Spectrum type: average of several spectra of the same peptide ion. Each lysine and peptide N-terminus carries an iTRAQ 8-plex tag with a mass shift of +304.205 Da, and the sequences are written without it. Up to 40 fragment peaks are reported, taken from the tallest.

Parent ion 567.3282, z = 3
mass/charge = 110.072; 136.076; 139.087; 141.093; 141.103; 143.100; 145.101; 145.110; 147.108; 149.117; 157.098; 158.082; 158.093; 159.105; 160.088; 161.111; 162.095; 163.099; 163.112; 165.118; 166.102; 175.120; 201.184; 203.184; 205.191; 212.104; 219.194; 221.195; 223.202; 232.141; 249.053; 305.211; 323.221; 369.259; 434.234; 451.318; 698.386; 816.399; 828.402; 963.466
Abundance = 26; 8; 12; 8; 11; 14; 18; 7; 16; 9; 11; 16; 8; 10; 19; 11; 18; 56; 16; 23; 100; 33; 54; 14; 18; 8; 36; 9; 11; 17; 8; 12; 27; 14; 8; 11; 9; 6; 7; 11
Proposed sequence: KFGGNVNAER (confidence 90%)
Theoretical neutral mass: 1698.9627 Da | Cleavages seen: 3 of 9 | Species: Escherichia coli
Matched peaks: y1 175.12, y8 816.40, y9 963.47, b1^2 369.26, y1-17 158.09, intact tag 305.21

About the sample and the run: The biological material was derived from Escherichia coli. Spectra were acquired by HCD fragmentation.